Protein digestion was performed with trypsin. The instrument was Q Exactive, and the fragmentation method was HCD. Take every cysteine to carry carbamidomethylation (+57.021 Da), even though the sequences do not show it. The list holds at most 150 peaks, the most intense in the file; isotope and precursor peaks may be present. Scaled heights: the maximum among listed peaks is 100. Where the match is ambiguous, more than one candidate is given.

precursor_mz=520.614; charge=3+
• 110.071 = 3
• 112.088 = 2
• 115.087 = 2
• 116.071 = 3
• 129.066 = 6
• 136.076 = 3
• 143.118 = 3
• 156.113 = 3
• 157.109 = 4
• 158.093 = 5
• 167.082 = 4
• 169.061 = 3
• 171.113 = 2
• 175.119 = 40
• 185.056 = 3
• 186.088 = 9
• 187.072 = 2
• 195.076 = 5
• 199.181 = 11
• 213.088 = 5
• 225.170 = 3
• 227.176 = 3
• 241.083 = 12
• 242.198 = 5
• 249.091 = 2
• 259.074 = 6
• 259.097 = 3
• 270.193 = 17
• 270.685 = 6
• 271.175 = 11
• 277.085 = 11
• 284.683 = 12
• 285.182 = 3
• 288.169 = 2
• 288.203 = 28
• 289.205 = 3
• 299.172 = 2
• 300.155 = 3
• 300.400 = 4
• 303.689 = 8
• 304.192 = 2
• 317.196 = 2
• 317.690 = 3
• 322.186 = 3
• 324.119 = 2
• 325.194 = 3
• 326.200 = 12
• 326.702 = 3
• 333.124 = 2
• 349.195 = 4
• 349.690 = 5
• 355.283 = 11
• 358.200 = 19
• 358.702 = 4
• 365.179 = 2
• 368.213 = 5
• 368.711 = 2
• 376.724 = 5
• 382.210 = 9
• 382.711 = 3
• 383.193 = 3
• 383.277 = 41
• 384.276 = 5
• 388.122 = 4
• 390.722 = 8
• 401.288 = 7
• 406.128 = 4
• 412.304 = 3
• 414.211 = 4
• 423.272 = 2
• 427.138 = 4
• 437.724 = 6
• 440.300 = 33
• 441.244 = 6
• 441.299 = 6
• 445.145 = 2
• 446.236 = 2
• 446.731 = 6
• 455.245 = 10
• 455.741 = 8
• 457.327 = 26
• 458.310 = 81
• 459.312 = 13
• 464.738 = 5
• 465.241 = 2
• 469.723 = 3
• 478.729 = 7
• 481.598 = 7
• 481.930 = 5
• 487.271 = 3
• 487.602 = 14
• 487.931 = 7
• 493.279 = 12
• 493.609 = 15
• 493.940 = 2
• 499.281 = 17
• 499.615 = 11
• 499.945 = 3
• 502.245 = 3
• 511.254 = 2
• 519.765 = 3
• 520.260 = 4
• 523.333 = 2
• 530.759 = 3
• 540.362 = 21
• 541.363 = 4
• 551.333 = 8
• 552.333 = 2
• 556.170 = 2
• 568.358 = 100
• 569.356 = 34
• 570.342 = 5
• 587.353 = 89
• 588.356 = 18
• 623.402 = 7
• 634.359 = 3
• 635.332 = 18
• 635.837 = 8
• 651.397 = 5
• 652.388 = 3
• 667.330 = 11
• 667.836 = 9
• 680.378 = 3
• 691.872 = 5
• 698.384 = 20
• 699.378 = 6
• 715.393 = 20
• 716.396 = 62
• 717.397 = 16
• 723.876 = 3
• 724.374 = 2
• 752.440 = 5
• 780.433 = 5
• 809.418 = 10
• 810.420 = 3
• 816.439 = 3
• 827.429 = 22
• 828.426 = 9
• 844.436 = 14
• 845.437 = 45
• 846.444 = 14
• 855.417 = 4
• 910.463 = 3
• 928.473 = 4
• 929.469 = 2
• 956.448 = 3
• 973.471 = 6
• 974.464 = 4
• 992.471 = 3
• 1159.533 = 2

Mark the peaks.
112.088 imm(R-NH3); 143.118 int LG-CO; 157.109 y1-H2O; 158.093 y1-NH3; 169.061 int EG-H2O; 171.113 int LG; 175.119 y1; 186.088 int GQ; 187.072 int EG; 199.181 int LL-CO; 227.176 int LL; 242.198 a2; 249.091 int M(ox)E-CO; 259.074 int M(ox)E-H2O; 270.193 b2; 271.175 y2-NH3; 277.085 int M(ox)E; 284.683 b5^2; 285.182 b5^2 iso1; 288.203 y2; 289.205 y2 iso1; 299.172 int LGQ; 300.155 int EGI; 333.124 int GQM(ox); 349.195 b6-H2O^2; 349.690 b6-NH3^2; 355.283 a3; 358.200 b6^2; 358.702 b6^2 iso1; 383.277 b3; 401.288 y3; 406.128 int M(ox)EE; 412.304 a4; 414.211 b7-NH3^2; 423.272 b4-NH3; 440.300 b4; 441.299 b4 iso1; 458.310 y4; 459.312 y4 iso1; 478.729 b8-NH3^2; 499.281 p-CH4SO^3; 499.615 p-CH4SO^3 iso1; 499.945 p-CH4SO^3 iso2; 540.362 a5; 541.363 a5 iso1; 551.333 b5-NH3; 552.333 b5-NH3 iso1; 568.358 b5; 587.353 y5; 588.356 y5 iso1; 651.397 b6-CH4SO; 698.384 y6-H2O; 715.393 b6; 716.396 y6; 717.397 y6 iso1; 780.433 b7-CH4SO; 816.439 a7; 827.429 y7-H2O; 828.426 y7-H2O iso1; 844.436 b7; 845.437 y7; 846.444 y7 iso1; 928.473 y8-CH4SO; 929.469 y8-CH4SO iso1; 956.448 b8-NH3; 973.471 b8; 992.471 y8; 1159.533 b10

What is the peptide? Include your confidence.
  RLLGQM(ox)EEEGILR - 99%

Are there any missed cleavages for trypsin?
The missed-cleavage count is 1, with no cut after R1.